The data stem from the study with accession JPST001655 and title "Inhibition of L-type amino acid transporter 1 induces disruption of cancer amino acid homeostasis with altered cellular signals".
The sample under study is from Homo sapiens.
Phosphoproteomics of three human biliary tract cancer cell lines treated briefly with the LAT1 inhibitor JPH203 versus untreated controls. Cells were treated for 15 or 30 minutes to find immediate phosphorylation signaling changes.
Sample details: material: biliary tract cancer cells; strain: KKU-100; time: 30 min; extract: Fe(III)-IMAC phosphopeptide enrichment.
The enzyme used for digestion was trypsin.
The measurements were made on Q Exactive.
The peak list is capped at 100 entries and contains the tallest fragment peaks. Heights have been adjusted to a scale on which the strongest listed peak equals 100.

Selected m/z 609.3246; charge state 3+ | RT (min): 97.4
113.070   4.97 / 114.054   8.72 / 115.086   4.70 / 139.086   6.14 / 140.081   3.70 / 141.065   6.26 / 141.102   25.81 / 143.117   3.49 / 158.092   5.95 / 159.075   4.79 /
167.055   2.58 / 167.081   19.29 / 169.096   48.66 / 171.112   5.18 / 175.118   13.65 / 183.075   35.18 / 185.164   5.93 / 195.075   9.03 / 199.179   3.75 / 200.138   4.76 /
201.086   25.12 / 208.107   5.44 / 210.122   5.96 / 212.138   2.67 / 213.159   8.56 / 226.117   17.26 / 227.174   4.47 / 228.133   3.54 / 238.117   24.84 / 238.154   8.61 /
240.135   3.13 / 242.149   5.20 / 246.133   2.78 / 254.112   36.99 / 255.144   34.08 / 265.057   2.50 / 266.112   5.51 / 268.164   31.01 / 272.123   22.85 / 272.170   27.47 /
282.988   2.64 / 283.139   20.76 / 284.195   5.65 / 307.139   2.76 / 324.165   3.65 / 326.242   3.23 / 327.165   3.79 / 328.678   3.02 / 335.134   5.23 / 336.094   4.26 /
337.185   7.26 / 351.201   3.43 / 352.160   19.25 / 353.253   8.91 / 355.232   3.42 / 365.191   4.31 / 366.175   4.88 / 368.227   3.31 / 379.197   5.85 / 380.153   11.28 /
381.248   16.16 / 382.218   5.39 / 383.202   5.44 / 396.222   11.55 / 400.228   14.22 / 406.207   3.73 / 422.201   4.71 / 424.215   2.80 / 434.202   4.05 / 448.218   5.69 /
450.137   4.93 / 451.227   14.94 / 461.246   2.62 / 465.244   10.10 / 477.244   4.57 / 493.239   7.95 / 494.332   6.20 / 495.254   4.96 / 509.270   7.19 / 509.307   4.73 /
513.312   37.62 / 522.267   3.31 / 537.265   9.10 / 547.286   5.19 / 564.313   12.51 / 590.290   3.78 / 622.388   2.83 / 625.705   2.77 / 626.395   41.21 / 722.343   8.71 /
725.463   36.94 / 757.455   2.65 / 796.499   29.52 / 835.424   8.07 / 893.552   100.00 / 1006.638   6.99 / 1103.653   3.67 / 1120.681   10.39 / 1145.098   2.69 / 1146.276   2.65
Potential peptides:
1. (+42.01)-ASAVS(+79.97)PANLPAVLLQPR - 99%
PTMs: acetylation on the N-terminus and phosphorylation on S5 | Formula: C78H133N22O26P | Calculated mass: 1824.9499 Da | Mass error: +1.1 ppm | Share of listed intensity explained: 73% | Bonds covered: 13 of 16 | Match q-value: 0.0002 | Protein match: Host cell factor 1 (HCFC1, P51610) | Species: Homo sapiens
Peak annotations: 114.054 (b1) | 141.065 (SA-H2O internal) | 141.102 (PA-CO internal) | 143.117 (AV-CO internal) | 158.092 (y1-NH3) | 159.075 (SA internal) | 169.096 (PA internal) | 171.112 (AV internal) | 175.118 (y1) | 183.075 (b2-H2O) | 185.164 (VL-CO internal) | 199.179 (LL-CO internal) | 200.138 (NL-CO internal) | 201.086 (b2) | 213.159 (VL internal) | 226.117 (QP internal) | 227.174 (LL internal) | 228.133 (NL internal) | 242.149 (LQ internal) | 254.112 (b3-H2O) | 255.144 (y2-NH3) | 265.057 (S(+79.97)P internal) | 268.164 (PAV internal) | 272.123 (b3) | 272.170 (y2) | 283.139 (PAN internal) | 284.195 (AVL internal) | 326.242 (VLL internal) | 336.094 (S(+79.97)PA internal) | 355.232 (LLQ internal) | 381.248 (LPAV internal) | 382.218 (y3-H2O) | 383.202 (y3-NH3) | 396.222 (PANL internal) | 400.228 (y3) | 450.137 (S(+79.97)PAN internal) | 494.332 (PAVLL internal) | 513.312 (y4) | 537.265 (b6-H3PO4) | 564.313 (PANLPA internal) | 622.388 (PAVLLQ internal) | 626.395 (y5) | 722.343 (b8-H3PO4) | 725.463 (y6) | 796.499 (y7) | 835.424 (b9-H3PO4) | 893.552 (y8) | 1006.638 (y9) | 1103.653 (y10-NH3) | 1120.681 (y10)